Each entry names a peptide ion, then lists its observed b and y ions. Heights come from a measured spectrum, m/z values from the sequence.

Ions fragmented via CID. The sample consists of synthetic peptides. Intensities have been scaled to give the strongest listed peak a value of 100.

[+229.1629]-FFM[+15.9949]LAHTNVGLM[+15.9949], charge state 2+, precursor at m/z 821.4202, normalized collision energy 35
1476.787 | 3 = b11+; 1363.703 | 3 = b10+; 1306.682 | 10 = b9+; 1265.602 | 3 = y11+; 1207.613 | 11 = b8+
1118.533 | 1 = y10+; 1093.570 | 14 = b7+; 992.523 | 24 = b6+; 971.498 | 4 = y9+; 858.414 | 6 = y8+
855.464 | 24 = b5+; 787.377 | 14 = y7+; 784.427 | 15 = b4+; 738.897 | 100 = b11++; 682.355 | 77 = b10++
671.342 | 6 = b3+; 653.844 | 66 = b9++; 650.318 | 32 = y6+; 633.305 | 6 = y11++; 604.310 | 49 = b8++
549.270 | 8 = y5+; 547.289 | 8 = b7++; 524.307 | 6 = b2+; 496.765 | 11 = b6++; 486.253 | 3 = y9++
435.227 | 8 = y4+; 429.711 | 3 = y8++; 377.239 | 6 = b1+; 336.159 | 4 = y3+; 279.137 | 3 = y2+

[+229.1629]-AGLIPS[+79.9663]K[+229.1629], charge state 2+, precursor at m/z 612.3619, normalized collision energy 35
923.516 | 2 = y6+; 866.495 | 2 = y5+; 848.448 | 3 = b6+; 753.411 | 3 = y4+; 640.327 | 29 = y3+
584.397 | 100 = b4+; 543.274 | 19 = y2+; 471.313 | 17 = b3+; 377.209 | 4 = y4++; 376.276 | 23 = y1+
358.229 | 2 = b2+; 301.207 | 2 = b1+

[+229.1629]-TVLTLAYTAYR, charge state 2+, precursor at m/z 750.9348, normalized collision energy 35
1326.751 | 12 = b10+; 1170.652 | 60 = y10+; 1163.687 | 10 = b9+; 1092.650 | 15 = b8+; 1071.583 | 100 = y9+
991.603 | 33 = b7+; 958.499 | 87 = y8+; 857.452 | 44 = y7+; 828.539 | 92 = b6+; 757.502 | 31 = b5+
744.367 | 29 = y6+; 673.330 | 33 = y5+; 644.418 | 48 = b4+; 585.830 | 4 = y10++; 543.370 | 50 = b3+
510.267 | 10 = y4+; 430.286 | 54 = b2+; 429.229 | 10 = y7++; 409.219 | 6 = y3+; 372.687 | 4 = y6++
338.182 | 4 = y2+; 331.218 | 46 = b1+